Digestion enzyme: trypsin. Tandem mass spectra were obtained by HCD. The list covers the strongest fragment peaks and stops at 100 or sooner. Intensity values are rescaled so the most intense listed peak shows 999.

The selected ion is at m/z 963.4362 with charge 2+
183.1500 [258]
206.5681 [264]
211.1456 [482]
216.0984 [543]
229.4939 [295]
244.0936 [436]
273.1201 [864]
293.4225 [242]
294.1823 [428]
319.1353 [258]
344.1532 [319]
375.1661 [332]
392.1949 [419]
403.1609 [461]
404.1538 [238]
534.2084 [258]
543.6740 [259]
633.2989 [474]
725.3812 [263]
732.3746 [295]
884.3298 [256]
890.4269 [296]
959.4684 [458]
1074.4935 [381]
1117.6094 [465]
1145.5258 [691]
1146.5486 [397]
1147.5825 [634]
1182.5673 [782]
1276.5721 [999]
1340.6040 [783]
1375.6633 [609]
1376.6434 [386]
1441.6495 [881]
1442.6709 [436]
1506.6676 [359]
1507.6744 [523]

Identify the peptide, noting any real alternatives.
- TNGFMVMADSFSMNVFK, almost certain

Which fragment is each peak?
  294.1823 y2
  959.4684 y8
  1074.4935 y9
  1145.5258 y10
  1276.5721 y11
  216.0984 b2
  273.1201 b3
  403.1609 b4-NH3
  534.2084 b5-NH3